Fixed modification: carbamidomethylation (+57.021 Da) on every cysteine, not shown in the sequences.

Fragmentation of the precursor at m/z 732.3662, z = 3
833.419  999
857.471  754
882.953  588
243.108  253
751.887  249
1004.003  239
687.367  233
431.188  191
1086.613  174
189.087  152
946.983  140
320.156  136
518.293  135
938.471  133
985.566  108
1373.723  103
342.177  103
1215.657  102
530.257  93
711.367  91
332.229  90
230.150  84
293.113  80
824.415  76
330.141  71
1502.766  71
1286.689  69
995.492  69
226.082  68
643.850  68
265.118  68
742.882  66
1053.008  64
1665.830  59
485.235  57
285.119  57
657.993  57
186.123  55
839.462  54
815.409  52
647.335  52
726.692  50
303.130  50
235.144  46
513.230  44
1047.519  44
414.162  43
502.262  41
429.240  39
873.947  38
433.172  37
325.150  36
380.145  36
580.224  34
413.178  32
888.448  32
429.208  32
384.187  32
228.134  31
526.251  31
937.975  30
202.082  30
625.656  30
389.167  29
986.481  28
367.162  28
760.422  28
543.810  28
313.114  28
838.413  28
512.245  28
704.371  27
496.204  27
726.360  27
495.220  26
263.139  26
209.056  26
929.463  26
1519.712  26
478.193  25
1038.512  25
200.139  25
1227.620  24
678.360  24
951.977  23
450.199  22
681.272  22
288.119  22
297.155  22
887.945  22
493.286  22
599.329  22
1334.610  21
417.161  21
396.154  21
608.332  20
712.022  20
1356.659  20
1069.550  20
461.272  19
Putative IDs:
1. TSNQVYESAETKPLEGEGKK, 0.99
PTMs: none
Elemental formula: C93H151N25O36
Mass error: +0.6 ppm
Bond coverage: 17 of 19
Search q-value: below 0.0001
Protein's organism: Chaetomium thermophilum
Measured neutral mass: 2194.077 Da
Order not fixed by the main ion series: G18-K20
Peak annotations:
186.123	internal-GK
189.087	b2
200.139	internal-QV-CO
202.082	internal-SN
228.134	internal-QV
230.150	internal-TK
235.144	internal-VY-CO
243.108	internal-NQ
263.139	internal-VY
265.118	internal-YE-CO
285.119	b3-H2O
288.119	internal-ESA
293.113	internal-YE
303.130	b3
330.141	internal-SNQ
332.229	y3
342.177	internal-NQV
380.145	internal-YES
389.167	internal-SAET
413.178	b4-H2O
414.162	b4-NH3
417.161	internal-ESAE
429.208	internal-SNQV
429.240	y8^2
431.188	b4
461.272	y4
493.286	y9^2
502.262	a5
512.245	b5-H2O
513.230	b5-NH3
518.293	y5
526.251	internal-PLEGE
530.257	b5
543.810	y10^2
599.329	y11-H2O^2
608.332	y11^2
643.850	y12^2
647.335	y6
678.360	y13-H2O^2
687.367	y13^2
726.360	precursor-H2O^3
726.692	precursor-NH3^3
742.882	y14-H2O^2
751.887	y14^2
760.422	y7
824.415	y15-H2O^2
833.419	y15^2
839.462	y8-H2O
857.471	y8
873.947	y16-H2O^2
882.953	y16^2
937.975	y17-H2O^2
938.471	y17-NH3^2
946.983	y17^2
985.566	y9
995.492	y18-NH3^2
1004.003	y18^2
1038.512	y19-H2O^2
1047.519	y19^2
1086.613	y10
1215.657	y11
1286.689	y12
1373.723	y13
1502.766	y14
1665.830	y15

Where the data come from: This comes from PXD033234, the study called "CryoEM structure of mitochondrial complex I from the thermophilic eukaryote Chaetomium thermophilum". Species: Thermochaetoides thermophila. The sample: material: purified mitochondrial complex I. Protease: trypsin. The instrument in this experiment was Orbitrap Fusion Lumos; ions were fragmented by HCD.